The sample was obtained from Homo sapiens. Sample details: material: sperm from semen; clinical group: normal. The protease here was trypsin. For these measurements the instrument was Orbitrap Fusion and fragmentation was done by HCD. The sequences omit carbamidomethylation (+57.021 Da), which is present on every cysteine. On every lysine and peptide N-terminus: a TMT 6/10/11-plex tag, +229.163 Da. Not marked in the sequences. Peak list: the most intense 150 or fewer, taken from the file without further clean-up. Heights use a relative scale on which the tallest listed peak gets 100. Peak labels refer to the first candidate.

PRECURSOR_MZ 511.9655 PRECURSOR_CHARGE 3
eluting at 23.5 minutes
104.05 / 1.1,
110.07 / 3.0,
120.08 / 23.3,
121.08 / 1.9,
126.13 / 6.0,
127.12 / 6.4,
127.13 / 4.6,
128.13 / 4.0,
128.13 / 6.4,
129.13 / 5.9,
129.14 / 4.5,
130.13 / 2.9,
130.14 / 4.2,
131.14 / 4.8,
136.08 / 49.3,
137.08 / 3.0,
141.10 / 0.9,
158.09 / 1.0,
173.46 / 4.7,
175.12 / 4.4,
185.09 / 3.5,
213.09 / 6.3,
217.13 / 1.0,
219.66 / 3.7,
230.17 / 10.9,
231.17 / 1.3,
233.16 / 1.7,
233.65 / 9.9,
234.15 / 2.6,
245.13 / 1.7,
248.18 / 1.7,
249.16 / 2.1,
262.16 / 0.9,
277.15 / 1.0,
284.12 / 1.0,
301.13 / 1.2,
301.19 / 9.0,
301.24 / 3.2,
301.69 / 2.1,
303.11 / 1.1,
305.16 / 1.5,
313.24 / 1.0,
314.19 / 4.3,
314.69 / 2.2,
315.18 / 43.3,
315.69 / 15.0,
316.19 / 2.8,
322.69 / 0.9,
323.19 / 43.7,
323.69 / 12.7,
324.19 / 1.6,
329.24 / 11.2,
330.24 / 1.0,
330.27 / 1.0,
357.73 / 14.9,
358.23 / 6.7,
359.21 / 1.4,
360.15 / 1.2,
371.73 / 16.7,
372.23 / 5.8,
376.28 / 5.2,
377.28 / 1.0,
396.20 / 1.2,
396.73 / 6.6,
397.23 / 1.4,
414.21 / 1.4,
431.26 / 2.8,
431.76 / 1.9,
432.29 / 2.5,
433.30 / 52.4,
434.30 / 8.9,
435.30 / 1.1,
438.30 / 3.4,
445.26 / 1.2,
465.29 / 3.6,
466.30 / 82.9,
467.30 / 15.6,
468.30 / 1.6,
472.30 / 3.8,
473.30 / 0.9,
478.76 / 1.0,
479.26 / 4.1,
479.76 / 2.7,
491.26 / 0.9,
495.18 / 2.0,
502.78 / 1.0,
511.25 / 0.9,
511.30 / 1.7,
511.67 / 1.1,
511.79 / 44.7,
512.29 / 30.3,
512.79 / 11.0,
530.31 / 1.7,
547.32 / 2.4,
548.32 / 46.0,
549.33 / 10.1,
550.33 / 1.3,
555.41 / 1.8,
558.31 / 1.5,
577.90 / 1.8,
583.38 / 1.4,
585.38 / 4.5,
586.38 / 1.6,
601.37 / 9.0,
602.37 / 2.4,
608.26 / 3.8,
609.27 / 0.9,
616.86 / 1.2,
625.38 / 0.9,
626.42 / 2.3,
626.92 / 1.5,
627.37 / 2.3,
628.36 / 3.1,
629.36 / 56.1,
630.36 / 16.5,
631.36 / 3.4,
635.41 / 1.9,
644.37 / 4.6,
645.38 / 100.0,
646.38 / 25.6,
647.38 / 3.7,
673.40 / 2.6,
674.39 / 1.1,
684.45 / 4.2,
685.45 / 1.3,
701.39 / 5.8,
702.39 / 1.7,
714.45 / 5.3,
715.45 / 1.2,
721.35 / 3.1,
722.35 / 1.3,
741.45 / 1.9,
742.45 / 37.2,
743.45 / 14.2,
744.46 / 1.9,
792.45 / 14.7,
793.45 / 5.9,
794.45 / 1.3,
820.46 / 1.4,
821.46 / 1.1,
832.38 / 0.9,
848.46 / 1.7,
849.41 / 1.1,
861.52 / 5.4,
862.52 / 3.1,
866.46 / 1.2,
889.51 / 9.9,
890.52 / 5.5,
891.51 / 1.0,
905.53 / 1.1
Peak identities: 376.28 y1, 433.30 y2, 548.32 y3, 645.38 y4, 323.19 y4²⁺, 792.45 y5, 396.73 y5²⁺, 905.53 y6, 329.24 b1, 466.30 b2, 233.65 b2²⁺, 629.36 b3, 315.18 b3²⁺, 742.45 b4, 371.73 b4²⁺, 889.51 b5, 445.26 b5²⁺, 530.31 y3-H2O, 627.37 y4-H2O, 314.19 y4-H2O²⁺, 301.24 a1, 438.30 a2, 601.37 a3, 714.45 a4, 861.52 a5, 185.09 internal PD-CO, 213.09 internal PD, 217.13 internal FP-CO, 245.13 internal FP, 249.16 internal YL-CO, 277.15 internal YL, 301.13 internal HY, 360.15 internal FPD, 414.21 internal HYL, 110.07 imm. H, 120.08 imm. F, 136.08 imm. Y, 230.17 cleaved tag, 126.13 tag reporter, 127.12 tag reporter, 127.13 tag reporter, 128.13 tag reporter, 128.13 tag reporter, 129.13 tag reporter, 129.14 tag reporter, 130.13 tag reporter, 130.14 tag reporter, 131.14 tag reporter, 121.08 imm. F M+1, 137.08 imm. Y M+1, 231.17 cleaved tag M+1, 234.15 b2²⁺ M+1, 314.69 y4-H2O²⁺ M+1, 315.69 b3²⁺ M+1, 316.19 b3²⁺ M+2, 323.69 y4²⁺ M+1, 324.19 y4²⁺ M+2, 330.24 b1 M+1, 372.23 b4²⁺ M+1, 377.28 y1 M+1, 397.23 y5²⁺ M+1, 434.30 y2 M+1, 435.30 y2 M+2, 467.30 b2 M+1, 468.30 b2 M+2, 549.33 y3 M+1, 550.33 y3 M+2, 602.37 a3 M+1, 630.36 b3 M+1, 631.36 b3 M+2, 646.38 y4 M+1, 647.38 y4 M+2, 715.45 a4 M+1, 743.45 b4 M+1, 744.46 b4 M+2, 793.45 y5 M+1, 794.45 y5 M+2, 862.52 a5 M+1, 890.52 b5 M+1, 891.51 b5 M+2
Best hit: VHYLFPDGK [secure, 99%]
Modifications: only the fixed ones
Molecular formula: C68[13C]8H114N14[15N]2O17
Theoretical neutral mass: 1532.8757 Da
Intensity explained: 79%
Backbone bonds with an ion: 8 of 8
From protein: Protein DPCD (DPCD, Q9BVM2)
Protein positions: 26-34
Order not fixed by the main ion series: none